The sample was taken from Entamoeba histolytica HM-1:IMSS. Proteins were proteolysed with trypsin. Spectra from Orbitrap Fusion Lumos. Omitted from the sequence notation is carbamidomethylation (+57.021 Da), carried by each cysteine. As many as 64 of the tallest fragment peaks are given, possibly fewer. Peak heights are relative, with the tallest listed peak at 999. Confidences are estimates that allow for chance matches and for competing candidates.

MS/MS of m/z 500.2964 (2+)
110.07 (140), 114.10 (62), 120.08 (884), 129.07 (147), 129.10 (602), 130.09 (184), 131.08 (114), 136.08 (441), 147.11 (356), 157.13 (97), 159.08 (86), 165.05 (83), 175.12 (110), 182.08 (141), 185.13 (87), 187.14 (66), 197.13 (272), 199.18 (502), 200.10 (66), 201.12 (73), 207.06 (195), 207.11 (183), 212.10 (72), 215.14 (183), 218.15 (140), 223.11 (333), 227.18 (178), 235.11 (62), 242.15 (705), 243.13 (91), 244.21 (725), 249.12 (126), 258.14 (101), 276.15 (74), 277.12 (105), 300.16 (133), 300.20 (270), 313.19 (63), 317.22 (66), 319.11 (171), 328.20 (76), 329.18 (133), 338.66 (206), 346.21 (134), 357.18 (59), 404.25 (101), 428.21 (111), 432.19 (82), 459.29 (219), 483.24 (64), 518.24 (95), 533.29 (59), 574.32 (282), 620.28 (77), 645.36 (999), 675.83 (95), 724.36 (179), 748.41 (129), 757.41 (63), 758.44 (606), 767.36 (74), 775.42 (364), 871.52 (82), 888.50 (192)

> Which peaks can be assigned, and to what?
147.11 y1; 218.15 y2; 346.21 y3; 459.29 y4; 574.32 y5; 645.36 y6; 758.44 y7; 871.52 y8; 129.07 b2; 242.15 b3; 129.10 y1-H2O; 130.09 y1-NH3; 201.12 y2-NH3; 328.20 y3-H2O; 329.18 y3-NH3; 300.16 int(LAD); 313.19 int(IQA); 357.18 int(DIQ); 428.21 int(ADIQ)

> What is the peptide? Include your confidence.
GALLADIQAK
Confidence in the match: very high, 99%
Other contenders: none in contention